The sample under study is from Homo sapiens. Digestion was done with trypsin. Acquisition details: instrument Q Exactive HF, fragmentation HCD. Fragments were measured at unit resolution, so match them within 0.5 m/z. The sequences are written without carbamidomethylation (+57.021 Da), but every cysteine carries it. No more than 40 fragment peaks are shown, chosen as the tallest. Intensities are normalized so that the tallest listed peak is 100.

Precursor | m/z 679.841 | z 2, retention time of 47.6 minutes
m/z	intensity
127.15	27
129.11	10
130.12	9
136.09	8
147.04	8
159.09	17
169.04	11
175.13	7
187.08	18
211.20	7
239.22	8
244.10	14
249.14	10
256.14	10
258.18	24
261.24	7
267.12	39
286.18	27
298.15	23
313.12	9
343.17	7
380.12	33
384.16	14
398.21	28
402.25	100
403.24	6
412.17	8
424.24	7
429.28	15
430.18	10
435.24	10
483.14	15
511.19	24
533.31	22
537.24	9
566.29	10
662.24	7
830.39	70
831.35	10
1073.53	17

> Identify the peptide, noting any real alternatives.
#1 VWSGVPAEMPGTK | secure, 99%

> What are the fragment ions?
129.11 → y1-H2O
147.04 → y1
159.09 → immonium W
258.18 → a2
286.18 → b2
384.16 → y4-H2O
402.25 → y4
403.24 → y4 13C
412.17 → b4-H2O
430.18 → b4
511.19 → b5-H2O
533.31 → y5
537.24 → y11 2+
662.24 → y6
830.39 → y8
831.35 → y8 13C
1073.53 → y11

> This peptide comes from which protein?
Protein FAN (NSMAF, Q92636), residues 738 to 750.

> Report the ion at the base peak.
m/z 402.25 is y4: the last 4 residues (PGTK), charge 1+.

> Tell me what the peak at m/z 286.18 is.
The ion b2 gives the peak at m/z 286.18; it corresponds to the first 2 residues (VW), charge 1+.

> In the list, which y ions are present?
y1, y4, y5, y6, y8 and y11.